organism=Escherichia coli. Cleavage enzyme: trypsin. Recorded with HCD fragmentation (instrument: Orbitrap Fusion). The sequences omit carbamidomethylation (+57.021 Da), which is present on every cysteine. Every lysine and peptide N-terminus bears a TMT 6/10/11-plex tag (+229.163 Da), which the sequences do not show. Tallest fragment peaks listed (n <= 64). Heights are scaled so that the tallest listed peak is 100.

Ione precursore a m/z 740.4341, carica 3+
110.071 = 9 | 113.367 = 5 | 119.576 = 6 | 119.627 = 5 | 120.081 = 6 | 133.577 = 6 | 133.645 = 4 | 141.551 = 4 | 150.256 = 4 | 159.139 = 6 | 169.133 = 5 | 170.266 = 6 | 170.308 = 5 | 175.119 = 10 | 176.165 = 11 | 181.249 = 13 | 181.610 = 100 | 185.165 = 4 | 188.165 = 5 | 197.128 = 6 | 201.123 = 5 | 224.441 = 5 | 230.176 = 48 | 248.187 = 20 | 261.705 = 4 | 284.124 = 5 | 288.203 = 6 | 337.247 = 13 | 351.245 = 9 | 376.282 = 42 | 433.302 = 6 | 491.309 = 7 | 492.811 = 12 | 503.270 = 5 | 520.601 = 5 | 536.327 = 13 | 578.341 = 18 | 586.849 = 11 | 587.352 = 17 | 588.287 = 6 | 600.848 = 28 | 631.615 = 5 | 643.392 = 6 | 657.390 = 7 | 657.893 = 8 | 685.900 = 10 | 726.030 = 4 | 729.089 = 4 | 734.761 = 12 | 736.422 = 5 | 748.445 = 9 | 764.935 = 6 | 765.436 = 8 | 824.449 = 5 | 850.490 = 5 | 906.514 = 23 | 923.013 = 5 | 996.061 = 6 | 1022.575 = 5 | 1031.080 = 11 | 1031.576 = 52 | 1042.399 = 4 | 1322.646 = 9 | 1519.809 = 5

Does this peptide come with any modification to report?
Negative.

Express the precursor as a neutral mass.
With 1.00728 as the proton mass, (m/z − 1.00728) × 3 = 2218.280 Da.

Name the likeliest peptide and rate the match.
NKPWSEIGTGLSDK
Confidence: 0.99

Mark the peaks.
351.25 b2++, 376.28 y1+, 491.31 y2+, 492.81 b4++, 536.33 b5++, 578.34 y3+, 600.85 b6++, 657.39 b7++, 657.89 b7++ isotope, 685.90 b8++, 734.76 precursor-NH3+++, 736.42 b9++, 748.45 y5+, 764.94 b10++, 765.44 b10++ isotope, 906.51 y7+

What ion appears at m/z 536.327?
m/z 536.327 corresponds to b5++, i.e. the first 5 residues (NKPWS), charge 2+.

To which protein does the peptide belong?
Hydrogenase-1 large chain (hyaB, P0ACD8), residues 286 to 299.

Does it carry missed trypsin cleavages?
Zero missed sites.